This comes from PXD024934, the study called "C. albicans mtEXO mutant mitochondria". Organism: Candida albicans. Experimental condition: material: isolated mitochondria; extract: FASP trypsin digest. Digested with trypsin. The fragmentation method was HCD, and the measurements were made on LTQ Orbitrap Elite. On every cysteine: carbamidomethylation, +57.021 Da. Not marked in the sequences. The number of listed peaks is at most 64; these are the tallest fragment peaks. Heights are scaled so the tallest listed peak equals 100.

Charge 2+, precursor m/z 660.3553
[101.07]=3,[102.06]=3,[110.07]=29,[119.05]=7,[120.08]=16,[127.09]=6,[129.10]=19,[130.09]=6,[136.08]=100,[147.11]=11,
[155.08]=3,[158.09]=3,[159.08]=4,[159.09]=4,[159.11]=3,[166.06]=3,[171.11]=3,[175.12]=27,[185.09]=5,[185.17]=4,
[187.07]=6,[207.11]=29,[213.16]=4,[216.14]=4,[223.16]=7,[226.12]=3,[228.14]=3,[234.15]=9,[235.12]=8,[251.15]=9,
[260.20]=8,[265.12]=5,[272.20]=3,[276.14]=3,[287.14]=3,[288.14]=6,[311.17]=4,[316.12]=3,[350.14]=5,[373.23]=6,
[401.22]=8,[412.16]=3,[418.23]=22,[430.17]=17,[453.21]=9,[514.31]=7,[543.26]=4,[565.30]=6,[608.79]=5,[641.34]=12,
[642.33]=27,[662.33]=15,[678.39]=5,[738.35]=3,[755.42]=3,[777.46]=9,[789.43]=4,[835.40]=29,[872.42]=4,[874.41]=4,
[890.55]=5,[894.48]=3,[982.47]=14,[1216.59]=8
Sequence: YEHLVLFPSSK (confidence 99%)
Formula: C63H94N14O17
Theoretical neutral mass: 1318.6921 Da
Precursor mass error: +3.0 ppm
Matched intensity: 55%
Bonds covered: 8 of 10
Organism: Candida albicans
Ion assignments: 136.08 -> Imm-Y; 110.07 -> Imm-H; 642.33 -> b5; 418.23 -> y4; 129.10 -> y1-18; 430.17 -> b3; 120.08 -> Imm-F; 147.11 -> y1; 234.15 -> y2; 251.15 -> HL internal; 777.46 -> y7; 514.31 -> y9^2; 223.16 -> HL-28 internal; 565.30 -> y5; 130.09 -> y1-17; 678.39 -> y6; 265.12 -> a2; 185.09 -> PS internal; 890.55 -> y8; 185.17 -> LV-28 internal; 543.26 -> b4; 213.16 -> LV internal; 216.14 -> y2-18; 755.42 -> b6; 102.06 -> Imm-E; 412.16 -> b3-18
Another precursor seems to contribute: YADAETNPHFPGIDYDR [z=3] - 175.12 -> y1; 350.14 -> b3; 453.21 -> y3; 738.35 -> y6; 835.40 -> y7; 982.47 -> y8; 1216.59 -> y10